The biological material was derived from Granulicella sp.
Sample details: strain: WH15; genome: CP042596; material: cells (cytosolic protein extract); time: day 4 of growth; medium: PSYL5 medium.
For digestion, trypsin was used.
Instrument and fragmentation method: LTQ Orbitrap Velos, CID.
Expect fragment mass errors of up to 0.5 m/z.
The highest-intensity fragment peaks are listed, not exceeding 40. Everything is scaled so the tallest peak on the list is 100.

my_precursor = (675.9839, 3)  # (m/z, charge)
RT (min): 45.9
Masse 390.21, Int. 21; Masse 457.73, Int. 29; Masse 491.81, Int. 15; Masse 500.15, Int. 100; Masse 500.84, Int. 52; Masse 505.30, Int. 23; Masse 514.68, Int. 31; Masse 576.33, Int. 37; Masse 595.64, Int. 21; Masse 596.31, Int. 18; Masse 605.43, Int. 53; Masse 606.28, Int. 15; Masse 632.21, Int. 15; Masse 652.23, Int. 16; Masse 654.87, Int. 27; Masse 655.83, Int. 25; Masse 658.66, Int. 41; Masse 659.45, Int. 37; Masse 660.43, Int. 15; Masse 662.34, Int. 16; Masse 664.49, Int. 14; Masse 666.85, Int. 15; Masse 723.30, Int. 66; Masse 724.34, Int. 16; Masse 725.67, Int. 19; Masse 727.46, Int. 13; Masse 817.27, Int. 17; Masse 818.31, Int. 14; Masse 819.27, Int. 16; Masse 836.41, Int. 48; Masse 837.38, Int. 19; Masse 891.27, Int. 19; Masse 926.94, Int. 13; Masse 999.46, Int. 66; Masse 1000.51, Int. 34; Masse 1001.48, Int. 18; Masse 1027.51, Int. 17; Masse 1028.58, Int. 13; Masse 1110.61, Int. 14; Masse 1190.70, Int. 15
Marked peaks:
- y4+, 390.21
- b9++, 457.73
- y9++, 500.15
- y5+, 505.30
- b10++, 514.68
- y6+, 576.33
- b11++, 595.64
- y11++, 605.43
- b12++ or y18+++, 652.23
- y12++, 662.34
- y7+, 723.30
- y7+ M+1, 724.34
- b8+, 817.27
- b15++ or y8-NH3+, 819.27
- y8+, 836.41
- y8+ M+1, 837.38
- b17++, 891.27
- y9+, 999.46
- y9+ M+1, 1000.51
- b10+, 1027.51
- b10+ M+1, 1028.58
- b11+, 1190.70
Proposed sequence: ADKEGAMNPIYIM[+15.9949]ADSGAR - very high
Molecular formula: C84H136N24O30S2; Theoretical neutral mass: 2024.9296 Da; Intensity explained: 65%; Bonds covered: 10 of 18; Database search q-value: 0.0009